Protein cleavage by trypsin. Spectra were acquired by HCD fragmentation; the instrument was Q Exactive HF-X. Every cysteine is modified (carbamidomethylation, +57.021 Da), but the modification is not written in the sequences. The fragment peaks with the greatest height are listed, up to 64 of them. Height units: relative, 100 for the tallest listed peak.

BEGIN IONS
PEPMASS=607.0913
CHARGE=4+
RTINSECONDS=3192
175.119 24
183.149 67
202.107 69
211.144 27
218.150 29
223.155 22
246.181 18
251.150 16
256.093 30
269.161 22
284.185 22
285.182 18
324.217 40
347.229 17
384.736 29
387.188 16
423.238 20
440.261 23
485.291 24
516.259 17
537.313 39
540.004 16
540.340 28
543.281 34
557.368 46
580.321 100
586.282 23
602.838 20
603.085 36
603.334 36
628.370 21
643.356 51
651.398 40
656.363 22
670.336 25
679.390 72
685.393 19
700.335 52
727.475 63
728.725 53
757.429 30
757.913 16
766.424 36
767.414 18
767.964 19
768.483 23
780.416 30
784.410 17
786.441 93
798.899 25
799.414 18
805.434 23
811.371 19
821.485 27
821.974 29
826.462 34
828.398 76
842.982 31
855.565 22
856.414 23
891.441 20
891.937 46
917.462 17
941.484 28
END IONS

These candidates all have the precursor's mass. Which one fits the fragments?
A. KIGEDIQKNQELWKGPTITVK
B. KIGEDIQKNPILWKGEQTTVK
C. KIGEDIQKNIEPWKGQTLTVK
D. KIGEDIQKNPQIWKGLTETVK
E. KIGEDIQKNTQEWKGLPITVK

E; KIGEDIQKNTQEWKGLPITVK. The b and y ion matches total 10 for A, 10 for B, 10 for C, 10 for D and 13 for E.

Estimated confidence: very strong
Peak labels:
727.475 y7
728.725 y19^3
557.368 y5
603.085 prec-NH3^4 iso1
766.424 y20^3
603.334 prec-NH3^4 iso2
543.281 b5
757.429 y13^2
540.340 y5-NH3
821.485 y14^2
485.291 internal-WKGL
656.363 b6
855.565 y8
628.370 y16^3
602.838 prec-NH3^4
246.181 y2
347.229 y3
784.410 b7